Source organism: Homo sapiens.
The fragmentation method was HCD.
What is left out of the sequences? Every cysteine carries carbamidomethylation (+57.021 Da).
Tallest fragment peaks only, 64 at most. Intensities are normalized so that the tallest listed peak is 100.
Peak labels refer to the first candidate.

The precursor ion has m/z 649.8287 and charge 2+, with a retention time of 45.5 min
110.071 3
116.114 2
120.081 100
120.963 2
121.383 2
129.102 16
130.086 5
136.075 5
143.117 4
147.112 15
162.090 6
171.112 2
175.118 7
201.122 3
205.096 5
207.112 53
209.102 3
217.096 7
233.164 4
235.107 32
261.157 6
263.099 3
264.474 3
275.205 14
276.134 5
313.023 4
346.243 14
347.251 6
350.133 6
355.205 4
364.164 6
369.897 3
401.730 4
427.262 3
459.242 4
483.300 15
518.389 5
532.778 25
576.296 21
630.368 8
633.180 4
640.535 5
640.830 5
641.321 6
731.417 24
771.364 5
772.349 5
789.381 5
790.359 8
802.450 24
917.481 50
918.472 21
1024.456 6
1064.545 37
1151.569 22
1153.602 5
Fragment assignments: 110.071 is immonium H, 120.081 is immonium F, 129.102 is y1-H2O, 130.086 is y1-NH3, 147.112 is y1, 207.112 is a2, 209.102 is internal HA, 217.096 is b2-H2O, 235.107 is b2, 263.099 is internal FD, 275.205 is y2, 346.243 is y3, 350.133 is internal SFD, 364.164 is b3-H2O, 401.730 is y7^2, 459.242 is y8^2, 483.300 is y4, 532.778 is y9^2, 576.296 is y10^2, 630.368 is y5, 641.321 is prec-NH3^2, 731.417 is y6, 802.450 is y7, 917.481 is y8, 1024.456 is b9, 1064.545 is y9, 1151.569 is y10
Putative peptide: FSFDATFHAKK
Probability correct: 0.99
Competing matches: none found
Mods: none
Theoretical neutral mass: 1297.6455 Da
Bonds covered: 10 of 10
Protein: Caspase-3 (CASP3, P42574)
Location: 250-260
Species: Homo sapiens
Residues the ladder does not order: none